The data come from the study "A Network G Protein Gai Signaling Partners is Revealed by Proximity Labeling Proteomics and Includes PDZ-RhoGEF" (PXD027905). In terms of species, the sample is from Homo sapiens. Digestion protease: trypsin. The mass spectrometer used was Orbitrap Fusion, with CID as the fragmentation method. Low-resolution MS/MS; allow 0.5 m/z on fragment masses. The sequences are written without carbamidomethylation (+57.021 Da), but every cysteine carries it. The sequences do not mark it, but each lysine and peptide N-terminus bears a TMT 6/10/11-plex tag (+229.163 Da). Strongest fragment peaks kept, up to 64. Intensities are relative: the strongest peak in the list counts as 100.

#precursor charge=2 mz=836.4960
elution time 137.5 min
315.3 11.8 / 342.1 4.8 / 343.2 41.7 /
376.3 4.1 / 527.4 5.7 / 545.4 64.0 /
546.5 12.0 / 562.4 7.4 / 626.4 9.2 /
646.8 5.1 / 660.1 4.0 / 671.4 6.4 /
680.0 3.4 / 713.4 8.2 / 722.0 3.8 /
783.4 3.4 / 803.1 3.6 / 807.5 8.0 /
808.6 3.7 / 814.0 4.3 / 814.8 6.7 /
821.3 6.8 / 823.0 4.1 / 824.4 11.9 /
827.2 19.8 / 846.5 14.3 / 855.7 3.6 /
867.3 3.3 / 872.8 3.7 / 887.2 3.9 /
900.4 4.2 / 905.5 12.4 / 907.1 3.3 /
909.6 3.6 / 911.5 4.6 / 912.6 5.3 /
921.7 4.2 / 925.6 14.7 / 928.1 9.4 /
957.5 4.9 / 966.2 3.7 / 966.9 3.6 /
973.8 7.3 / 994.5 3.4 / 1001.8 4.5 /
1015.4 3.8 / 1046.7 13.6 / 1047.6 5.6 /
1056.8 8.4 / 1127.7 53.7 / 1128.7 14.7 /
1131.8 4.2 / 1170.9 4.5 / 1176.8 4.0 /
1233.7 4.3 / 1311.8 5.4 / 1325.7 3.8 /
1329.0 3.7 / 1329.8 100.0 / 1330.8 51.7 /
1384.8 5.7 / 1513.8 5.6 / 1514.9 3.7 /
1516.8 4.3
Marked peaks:
y5: 545.4
y8 +VSN(+0.98): 846.5
y10 +SI: 1046.7
y13 +PSV: 1329.8
b1 +L: 343.2
b4 +PSV: 626.4
b5 +S: 713.4
b7 +IV: 925.6
b9 +SN(+0.98): 1127.7
b12 +GSL: 1384.8
y13-18: 1311.8
b8-18: 994.5
a1: 315.3
prec-18(2+): 827.2
y5 isotope: 546.5
y10 isotope: 1047.6
b9 isotope: 1128.7
y13 isotope: 1330.8
Top candidate: LPSVSIVSN(+0.98)GSLIR - 0.99
Elemental formula: C71[13C]4H131N18[15N]O23; Theoretical neutral mass: 1670.9770 Da; Cleavages seen: 7 of 13; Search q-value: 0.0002; From protein: S-adenosylmethionine-dependent nucleotide dehydratase RSAD2 (RSAD2, Q8WXG1); Protein's organism: Homo sapiens; Precursor neutral mass: 1670.977 Da; Order not shown by the fragments: P2-V4, S8-N9, G10-L12, I13-R14